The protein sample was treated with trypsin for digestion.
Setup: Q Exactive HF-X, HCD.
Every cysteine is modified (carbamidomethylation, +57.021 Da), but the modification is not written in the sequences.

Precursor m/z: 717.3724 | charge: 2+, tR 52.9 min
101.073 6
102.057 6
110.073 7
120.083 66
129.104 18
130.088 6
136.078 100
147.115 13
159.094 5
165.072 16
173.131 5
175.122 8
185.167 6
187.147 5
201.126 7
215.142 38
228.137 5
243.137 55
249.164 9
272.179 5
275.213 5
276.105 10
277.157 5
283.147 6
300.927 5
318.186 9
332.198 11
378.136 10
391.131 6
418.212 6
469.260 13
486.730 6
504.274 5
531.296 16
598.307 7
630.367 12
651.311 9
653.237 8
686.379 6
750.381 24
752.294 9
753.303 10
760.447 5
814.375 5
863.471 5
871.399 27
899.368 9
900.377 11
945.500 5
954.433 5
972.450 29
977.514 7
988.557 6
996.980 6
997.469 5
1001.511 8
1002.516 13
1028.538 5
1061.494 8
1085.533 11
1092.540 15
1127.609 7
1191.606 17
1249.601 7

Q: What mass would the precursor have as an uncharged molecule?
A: It is 1432.730 Da, since (m/z − 1.00728) × 2 gives that value.

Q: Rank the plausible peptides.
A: IEVDNIVM[Oxidation]EEVK
Confidence: 0.99
Could also be: none found

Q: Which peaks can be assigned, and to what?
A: y1 147.115, y4 504.274, y5 651.311, y6 750.381, y7 863.471, y8 977.514, y9 1092.540, y10 1191.606, b2 243.137, y1-H2O 129.104, y1-NH3 130.088, y6-CH4SO 686.379, y9-CH4SO 1028.538, y10-CH4SO 1127.609, a2 215.142, immonium E 102.057
Probably co-isolated: M[Oxidation]QDFDVFYLTGTDEHGQK, 3+, precursor 716.33. Ions: b2 276.105, y3 332.198, b3 391.131, y4 469.260, y5 598.307, b5 653.237, y8 871.399, b7 899.368, y9 972.450, y10 1085.533